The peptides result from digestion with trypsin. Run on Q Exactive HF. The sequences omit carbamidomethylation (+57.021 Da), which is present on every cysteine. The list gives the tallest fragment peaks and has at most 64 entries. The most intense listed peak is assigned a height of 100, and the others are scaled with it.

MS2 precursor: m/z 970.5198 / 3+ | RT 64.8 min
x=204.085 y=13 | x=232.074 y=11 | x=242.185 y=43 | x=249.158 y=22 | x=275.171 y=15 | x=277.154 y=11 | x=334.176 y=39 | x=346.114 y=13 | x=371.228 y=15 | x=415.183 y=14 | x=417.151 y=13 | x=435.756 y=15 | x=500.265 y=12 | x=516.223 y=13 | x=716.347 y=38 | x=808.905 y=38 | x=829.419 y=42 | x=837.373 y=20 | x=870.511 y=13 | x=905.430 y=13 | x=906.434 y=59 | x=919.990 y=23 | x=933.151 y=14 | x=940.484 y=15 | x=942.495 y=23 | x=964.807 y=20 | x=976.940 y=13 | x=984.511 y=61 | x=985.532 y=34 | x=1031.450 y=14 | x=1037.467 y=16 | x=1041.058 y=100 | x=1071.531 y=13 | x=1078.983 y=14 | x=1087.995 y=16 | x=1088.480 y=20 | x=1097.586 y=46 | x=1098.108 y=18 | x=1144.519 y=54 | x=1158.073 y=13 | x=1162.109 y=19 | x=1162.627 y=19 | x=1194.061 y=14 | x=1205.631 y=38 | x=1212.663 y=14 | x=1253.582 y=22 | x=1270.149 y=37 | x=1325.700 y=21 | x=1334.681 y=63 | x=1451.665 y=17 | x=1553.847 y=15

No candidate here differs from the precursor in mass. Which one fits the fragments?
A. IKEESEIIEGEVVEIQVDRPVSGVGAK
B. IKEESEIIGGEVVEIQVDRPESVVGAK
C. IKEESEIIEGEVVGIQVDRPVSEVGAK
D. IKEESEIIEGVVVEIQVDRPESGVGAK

Answer: A, IKEESEIIEGEVVEIQVDRPVSGVGAK. Matched b and y ions per candidate: 19 for A, 13 for B, 15 for C and 14 for D.

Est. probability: 0.99
Fragment ions: y20^2 (1041.058) | y25^2 (1334.681) | y19^2 (984.511) | y21^2 (1097.586) | b2 (242.185) | b7 (829.419) | y23^2 (1205.631) | b6 (716.347) | y24^2 (1270.149) | y10 (985.532) | y18^2 (919.990) | b8 (942.495) | y25-H2O^2 (1325.700) | y22^2 (1162.109) | y15 (1553.847) | b3 (371.228) | y9^2 (435.756) | y3 (275.171) | y12 (1212.663) | b9 (1071.531) | y9 (870.511) | b4 (500.265)